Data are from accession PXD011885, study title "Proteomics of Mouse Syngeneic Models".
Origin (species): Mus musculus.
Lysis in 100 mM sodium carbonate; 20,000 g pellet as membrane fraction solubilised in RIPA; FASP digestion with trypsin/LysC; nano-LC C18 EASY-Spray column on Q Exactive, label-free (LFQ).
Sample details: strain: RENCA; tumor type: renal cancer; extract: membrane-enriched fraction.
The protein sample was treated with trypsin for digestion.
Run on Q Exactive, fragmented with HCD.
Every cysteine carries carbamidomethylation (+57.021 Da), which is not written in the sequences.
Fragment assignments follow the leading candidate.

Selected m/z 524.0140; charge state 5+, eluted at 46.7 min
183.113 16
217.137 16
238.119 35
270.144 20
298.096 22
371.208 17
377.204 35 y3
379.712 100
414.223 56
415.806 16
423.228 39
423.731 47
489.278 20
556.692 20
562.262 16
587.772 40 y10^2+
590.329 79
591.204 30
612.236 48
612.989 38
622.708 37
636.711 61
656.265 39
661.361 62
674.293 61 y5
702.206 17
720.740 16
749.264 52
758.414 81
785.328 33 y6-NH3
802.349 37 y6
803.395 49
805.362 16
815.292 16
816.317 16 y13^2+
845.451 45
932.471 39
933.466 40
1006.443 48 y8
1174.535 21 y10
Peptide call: AVCCEDHIHCCPAGFQCHTEK
Conf.: 90%
Alternative assignments: nothing close
PTMs: only the fixed ones
Elemental formula: C105H158N34O35S5
Theoretical neutral mass: 2615.0232 Da
Matched intensity: 19%
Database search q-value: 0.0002
Species: Mus musculus
Measured neutral mass: 2615.034 Da
Stretches of unproven order: A1-I8, H9-C11, P12-A13, G14-F15, C17-H18, T19-K21
Likely also present: LSSPATLNSR [z=2] - y4 489.278, y5 590.329, y6 661.361, y7 758.414, y8 845.451